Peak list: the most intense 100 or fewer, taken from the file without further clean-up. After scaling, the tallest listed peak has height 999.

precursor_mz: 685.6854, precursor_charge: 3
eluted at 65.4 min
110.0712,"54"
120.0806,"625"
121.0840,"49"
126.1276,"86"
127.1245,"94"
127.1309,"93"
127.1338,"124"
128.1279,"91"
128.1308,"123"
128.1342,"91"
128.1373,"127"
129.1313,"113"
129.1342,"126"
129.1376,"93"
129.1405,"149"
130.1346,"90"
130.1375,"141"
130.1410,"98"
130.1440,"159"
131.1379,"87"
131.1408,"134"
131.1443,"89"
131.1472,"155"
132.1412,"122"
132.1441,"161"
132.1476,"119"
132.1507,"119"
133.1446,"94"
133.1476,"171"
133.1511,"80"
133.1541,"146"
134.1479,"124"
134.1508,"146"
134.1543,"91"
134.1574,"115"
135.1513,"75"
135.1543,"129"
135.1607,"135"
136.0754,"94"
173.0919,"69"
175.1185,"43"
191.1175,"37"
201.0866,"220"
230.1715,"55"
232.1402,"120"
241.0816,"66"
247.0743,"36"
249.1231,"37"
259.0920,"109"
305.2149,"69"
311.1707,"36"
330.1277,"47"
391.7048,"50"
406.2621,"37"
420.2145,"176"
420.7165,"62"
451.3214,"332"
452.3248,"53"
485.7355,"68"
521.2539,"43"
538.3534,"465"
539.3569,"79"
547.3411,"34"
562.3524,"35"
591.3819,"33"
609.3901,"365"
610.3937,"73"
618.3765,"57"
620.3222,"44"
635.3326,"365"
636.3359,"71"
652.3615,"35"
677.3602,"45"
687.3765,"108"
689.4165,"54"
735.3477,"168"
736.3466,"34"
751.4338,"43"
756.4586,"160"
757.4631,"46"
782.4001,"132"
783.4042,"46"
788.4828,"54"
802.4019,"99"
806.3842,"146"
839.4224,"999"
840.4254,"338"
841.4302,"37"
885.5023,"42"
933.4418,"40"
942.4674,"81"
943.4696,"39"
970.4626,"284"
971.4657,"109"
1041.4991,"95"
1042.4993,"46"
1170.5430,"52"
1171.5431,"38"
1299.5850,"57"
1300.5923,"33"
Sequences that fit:
- [TMTpro]-TNDFGMAEEFASK[TMTpro], 0.99
Mods: a TMTpro tag on the N-terminus and a TMTpro tag on K13 | Calculated monoisotopic mass: 2054.0276 Da | Intensity explained: 84% | Bond coverage: 11 of 12 | Order not shown by the fragments: N2-D3
Ion assignments:
mz,ion
120.0806,immonium F
121.0840,immonium F+i
126.1276,tag reporter
127.1245,tag reporter
127.1309,tag reporter
127.1338,tag reporter
128.1279,tag reporter
128.1308,tag reporter
128.1342,tag reporter
128.1373,tag reporter
129.1313,tag reporter
129.1342,tag reporter
129.1376,tag reporter
129.1405,tag reporter
130.1346,tag reporter
130.1375,tag reporter
130.1410,tag reporter
130.1440,tag reporter
131.1379,tag reporter
131.1408,tag reporter
131.1443,tag reporter
131.1472,tag reporter
132.1412,tag reporter
132.1441,tag reporter
132.1476,tag reporter
132.1507,tag reporter
133.1446,tag reporter
133.1476,tag reporter
133.1511,tag reporter
133.1541,tag reporter
134.1479,tag reporter
134.1508,tag reporter
134.1543,tag reporter
134.1574,tag reporter
135.1513,tag reporter
135.1543,tag reporter
135.1607,tag reporter
173.0919,int. AE-28
201.0866,int. AE
241.0816,int. EE-18
259.0920,int. EE
305.2149,intact tag
330.1277,int. AEE
406.2621,b1
451.3214,y1
452.3248,y1+i
538.3534,y2
539.3569,y2+i
591.3819,y3-18
609.3901,y3
610.3937,y3+i
635.3326,b3
636.3359,b3+i
756.4586,y4
757.4631,y4+i
782.4001,b4
783.4042,b4+i
839.4224,b5
840.4254,b5+i
841.4302,b5+2i
885.5023,y5
942.4674,a6
943.4696,a6+i
970.4626,b6
971.4657,b6+i
1041.4991,b7
1042.4993,b7+i
1170.5430,b8
1171.5431,b8+i
1299.5850,b9
1300.5923,b9+i

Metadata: Sample from Homo sapiens. The enzyme used for digestion was trypsin. Fragmentation = HCD.